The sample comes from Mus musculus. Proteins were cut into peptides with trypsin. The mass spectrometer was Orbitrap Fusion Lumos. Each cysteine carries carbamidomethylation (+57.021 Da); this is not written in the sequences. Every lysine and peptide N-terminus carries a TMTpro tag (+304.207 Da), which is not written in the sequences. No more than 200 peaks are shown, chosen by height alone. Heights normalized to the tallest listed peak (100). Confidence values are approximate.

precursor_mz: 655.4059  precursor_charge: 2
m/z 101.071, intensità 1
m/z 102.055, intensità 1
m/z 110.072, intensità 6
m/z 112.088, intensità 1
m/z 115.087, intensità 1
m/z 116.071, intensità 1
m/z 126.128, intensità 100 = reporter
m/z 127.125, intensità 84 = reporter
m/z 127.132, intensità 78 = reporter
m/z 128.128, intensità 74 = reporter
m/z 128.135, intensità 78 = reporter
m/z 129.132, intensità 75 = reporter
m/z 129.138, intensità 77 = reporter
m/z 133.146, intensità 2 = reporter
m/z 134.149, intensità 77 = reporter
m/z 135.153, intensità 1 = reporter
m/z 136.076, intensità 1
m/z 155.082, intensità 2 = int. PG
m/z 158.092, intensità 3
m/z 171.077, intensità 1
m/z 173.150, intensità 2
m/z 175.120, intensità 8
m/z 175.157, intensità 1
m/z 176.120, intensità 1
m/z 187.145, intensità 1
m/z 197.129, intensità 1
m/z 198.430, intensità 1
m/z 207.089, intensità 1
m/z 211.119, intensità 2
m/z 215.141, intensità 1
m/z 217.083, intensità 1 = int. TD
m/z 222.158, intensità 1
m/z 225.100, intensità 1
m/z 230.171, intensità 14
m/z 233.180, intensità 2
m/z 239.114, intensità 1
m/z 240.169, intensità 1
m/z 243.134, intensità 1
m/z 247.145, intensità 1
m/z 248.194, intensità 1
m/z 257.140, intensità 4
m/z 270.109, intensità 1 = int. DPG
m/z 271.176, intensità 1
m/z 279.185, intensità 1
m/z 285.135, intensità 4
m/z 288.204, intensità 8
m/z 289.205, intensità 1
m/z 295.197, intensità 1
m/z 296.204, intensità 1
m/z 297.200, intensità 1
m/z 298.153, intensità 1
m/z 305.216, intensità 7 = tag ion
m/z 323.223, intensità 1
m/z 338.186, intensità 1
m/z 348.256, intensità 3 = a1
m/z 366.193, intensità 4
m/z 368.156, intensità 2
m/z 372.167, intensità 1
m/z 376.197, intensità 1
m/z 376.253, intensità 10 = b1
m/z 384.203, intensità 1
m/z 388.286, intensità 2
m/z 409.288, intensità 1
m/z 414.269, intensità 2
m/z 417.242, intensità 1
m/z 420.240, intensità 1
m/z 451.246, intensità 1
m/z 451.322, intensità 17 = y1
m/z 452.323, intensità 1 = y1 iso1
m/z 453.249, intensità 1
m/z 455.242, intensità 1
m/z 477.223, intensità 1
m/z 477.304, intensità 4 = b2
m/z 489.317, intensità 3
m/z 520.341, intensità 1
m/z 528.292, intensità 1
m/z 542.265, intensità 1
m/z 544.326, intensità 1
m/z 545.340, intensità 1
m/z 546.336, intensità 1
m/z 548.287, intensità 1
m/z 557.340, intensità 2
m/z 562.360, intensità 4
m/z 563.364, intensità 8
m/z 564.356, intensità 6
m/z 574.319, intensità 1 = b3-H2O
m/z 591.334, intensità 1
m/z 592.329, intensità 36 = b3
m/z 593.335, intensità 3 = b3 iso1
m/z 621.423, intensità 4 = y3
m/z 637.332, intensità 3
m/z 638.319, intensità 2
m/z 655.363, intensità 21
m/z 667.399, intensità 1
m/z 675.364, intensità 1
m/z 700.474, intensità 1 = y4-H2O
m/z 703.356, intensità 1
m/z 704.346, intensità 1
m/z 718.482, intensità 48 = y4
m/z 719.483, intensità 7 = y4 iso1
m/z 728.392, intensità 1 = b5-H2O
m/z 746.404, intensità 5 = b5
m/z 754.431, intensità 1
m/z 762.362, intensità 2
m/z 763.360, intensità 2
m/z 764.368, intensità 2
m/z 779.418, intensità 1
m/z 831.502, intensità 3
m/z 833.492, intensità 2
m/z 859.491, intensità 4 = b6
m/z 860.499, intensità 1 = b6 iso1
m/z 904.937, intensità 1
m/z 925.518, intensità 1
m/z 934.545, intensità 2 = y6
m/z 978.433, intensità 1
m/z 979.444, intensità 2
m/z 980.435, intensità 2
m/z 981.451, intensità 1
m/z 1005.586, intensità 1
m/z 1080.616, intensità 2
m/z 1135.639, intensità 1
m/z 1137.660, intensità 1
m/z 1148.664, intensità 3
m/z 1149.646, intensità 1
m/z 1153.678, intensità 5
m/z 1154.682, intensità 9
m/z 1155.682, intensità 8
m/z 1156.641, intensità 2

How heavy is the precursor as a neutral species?
1308.797 Da [(m/z − 1.00728) × 2].

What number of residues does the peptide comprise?
Its length is 7 residues.

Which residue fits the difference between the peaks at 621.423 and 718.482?
Gap: 97.059 | Match: proline (P) | Residue mass: 97.053

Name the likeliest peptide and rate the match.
{"ATDPGIK": 0.98}

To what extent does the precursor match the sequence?
theoretical_mz=655.4022; error=+5.6 ppm.